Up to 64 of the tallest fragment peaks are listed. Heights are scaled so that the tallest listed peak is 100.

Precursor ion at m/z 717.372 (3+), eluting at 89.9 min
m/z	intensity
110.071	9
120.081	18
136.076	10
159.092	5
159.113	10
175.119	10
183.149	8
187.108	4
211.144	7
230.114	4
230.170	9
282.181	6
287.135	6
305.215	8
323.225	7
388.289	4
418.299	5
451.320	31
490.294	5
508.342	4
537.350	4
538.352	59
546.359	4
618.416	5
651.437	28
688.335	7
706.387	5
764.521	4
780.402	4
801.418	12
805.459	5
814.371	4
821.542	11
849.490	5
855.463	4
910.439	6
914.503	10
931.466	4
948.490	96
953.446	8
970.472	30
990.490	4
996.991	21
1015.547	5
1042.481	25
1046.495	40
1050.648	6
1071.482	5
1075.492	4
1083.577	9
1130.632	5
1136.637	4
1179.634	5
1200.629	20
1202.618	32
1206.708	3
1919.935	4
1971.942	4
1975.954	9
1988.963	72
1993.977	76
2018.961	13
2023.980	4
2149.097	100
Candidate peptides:
#1 [TMTpro]-LQC[Carbamidomethyl]VFLDPASAGIGYGR + a sodium ion in place of a proton (+21.982 Da) (site open) (uncertain)
Precursor neutral mass: 2149.094 Da
Fragment matches:
110.071	9	unknown
120.081	18	imm F
136.076	10	imm Y
159.092	5	unknown
159.113	10	unknown
175.119	10	y1
183.149	8	unknown
187.108	4	unknown
211.144	7	unknown
230.114	4	internal ASA
230.170	9	unknown
282.181	6	unknown
287.135	6	internal ASAG
305.215	8	tag ion
323.225	7	unknown
388.289	4	unknown
418.299	5	b1
451.320	31	unknown
490.294	5	unknown
508.342	4	unknown
537.350	4	unknown
538.352	59	unknown
546.359	4	b2
618.416	5	unknown
651.437	28	unknown
688.335	7	unknown
706.387	5	b3
764.521	4	unknown
780.402	4	y8
801.418	12	unknown
805.459	5	b4
814.371	4	unknown
821.542	11	unknown
849.490	5	unknown
855.463	4	unknown
910.439	6	unknown
914.503	10	unknown
931.466	4	y10-NH3
948.490	96	y10
953.446	8	unknown
970.472	30	unknown
990.490	4	unknown
996.991	21	unknown
1015.547	5	unknown
1042.481	25	unknown
1046.495	40	unknown
1050.648	6	unknown
1071.482	5	unknown
1075.492	4	unknown
1083.577	9	unknown
1130.632	5	unknown
1136.637	4	unknown
1179.634	5	unknown
1200.629	20	unknown
1202.618	32	b7
1206.708	3	unknown
1919.935	4	unknown
1971.942	4	unknown
1975.954	9	unknown
1988.963	72	unknown
1993.977	76	unknown
2018.961	13	unknown
2023.980	4	unknown
2149.097	100	unknown

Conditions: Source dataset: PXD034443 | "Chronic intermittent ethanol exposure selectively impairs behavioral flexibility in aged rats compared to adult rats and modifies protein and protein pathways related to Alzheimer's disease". Organism: Rattus norvegicus. The sample: material: hippocampus; time: young adult (8 weeks old at start); tmt mix: ethanol gavage and water gavage rats; fraction: 14. Protein cleavage by trypsin. Mass spectrometer used: Q Exactive HF.